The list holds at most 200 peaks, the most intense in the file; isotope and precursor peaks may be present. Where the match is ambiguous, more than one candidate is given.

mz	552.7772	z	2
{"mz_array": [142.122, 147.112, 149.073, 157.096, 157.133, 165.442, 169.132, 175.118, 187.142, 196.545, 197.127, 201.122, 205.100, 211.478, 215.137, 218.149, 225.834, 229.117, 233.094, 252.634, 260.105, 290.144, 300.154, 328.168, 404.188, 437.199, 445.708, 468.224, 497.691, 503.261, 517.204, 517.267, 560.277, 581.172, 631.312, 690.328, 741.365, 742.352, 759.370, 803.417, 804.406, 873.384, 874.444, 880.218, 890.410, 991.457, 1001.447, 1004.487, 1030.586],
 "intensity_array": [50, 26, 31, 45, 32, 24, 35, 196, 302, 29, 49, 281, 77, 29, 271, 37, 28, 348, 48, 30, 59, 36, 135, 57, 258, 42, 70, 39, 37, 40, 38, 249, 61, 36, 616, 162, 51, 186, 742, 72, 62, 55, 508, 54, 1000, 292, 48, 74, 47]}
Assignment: LTMQNLNDR
Certainty: about even
Also possible: ITMQNLNDR, less likely
Measured neutral mass: 1103.540 Da
Peak assignments (top candidate): 175.118 -> y1; 290.144 -> y2; 404.188 -> y3; 517.267 -> y4; 631.312 -> y5; 759.370 -> y6; 890.410 -> y7; 445.708 -> y7^2+; 991.457 -> y8; 215.137 -> b2; 741.365 -> y6-H2O; 873.384 -> y7-NH3; 437.199 -> y7-NH3^2+; 197.127 -> b2-H2O; 328.168 -> b3-H2O; 187.142 -> a2; 205.100 -> internal-TM-CO; 233.094 -> internal-TM; 260.105 -> internal-MQ

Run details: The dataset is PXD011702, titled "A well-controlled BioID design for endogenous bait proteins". The sample analysed here came from Homo sapiens. Peptides were produced with trypsin as the protease. MS/MS acquired on Q Exactive. The peak lists were processed by MaxQuant, which moves fragments of known charge to their 1+ m/z.